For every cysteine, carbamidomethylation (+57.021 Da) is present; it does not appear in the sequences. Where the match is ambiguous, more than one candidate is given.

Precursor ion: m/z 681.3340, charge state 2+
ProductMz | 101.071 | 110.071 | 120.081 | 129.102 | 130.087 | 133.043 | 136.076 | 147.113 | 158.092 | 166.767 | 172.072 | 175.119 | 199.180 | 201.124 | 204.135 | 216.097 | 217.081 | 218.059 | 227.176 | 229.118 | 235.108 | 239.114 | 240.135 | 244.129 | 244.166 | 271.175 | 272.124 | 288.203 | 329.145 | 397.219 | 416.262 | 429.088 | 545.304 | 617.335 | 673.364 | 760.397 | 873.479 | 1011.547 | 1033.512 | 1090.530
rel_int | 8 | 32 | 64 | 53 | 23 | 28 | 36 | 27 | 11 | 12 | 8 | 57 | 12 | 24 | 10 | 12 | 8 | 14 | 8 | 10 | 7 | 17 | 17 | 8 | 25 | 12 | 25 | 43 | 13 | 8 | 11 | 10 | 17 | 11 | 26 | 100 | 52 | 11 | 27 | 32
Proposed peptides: {"[Carbamyl]-DLGCLSQEQLR": "near certain, 99%"}
Mods: carbamylation on the N-terminus
Formula: C54H92N18O21S
Bonds covered: 9 of 10
Source protein: C-C chemokine receptor type 7 (CCR7, P32248)
Protein positions: 343-353
Species: Homo sapiens
Measured neutral mass: 1360.653 Da
Residues whose order the peaks leave open: D1-L2
Assignments: 175.119 (y1), 288.203 (y2), 416.262 (y3), 545.304 (y4), 673.364 (y5), 760.397 (y6), 873.479 (y7), 1033.512 (y8), 1090.530 (y9), 272.124 (b2), 329.145 (b3), 158.092 (y1-NH3), 271.175 (y2-NH3), 244.129 (a2), 201.124 (internal LS), 216.097 (internal SQ), 218.059 (internal GC), 101.071 (imm. Q), 133.043 (imm. C(cam))

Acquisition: The sample was obtained from Homo sapiens. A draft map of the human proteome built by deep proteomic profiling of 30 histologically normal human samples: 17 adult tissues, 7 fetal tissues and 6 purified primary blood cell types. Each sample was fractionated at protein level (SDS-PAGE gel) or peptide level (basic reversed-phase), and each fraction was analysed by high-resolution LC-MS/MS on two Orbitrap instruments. The sample: clinical group: histologically normal; time: adult; material: CD4+ T cells; extract: basic reversed-phase peptide fractionation; method: basic reversed-phase fractionation, LTQ Orbitrap Velos; fraction: 18. The digesting enzyme was trypsin. Frag. method: HCD.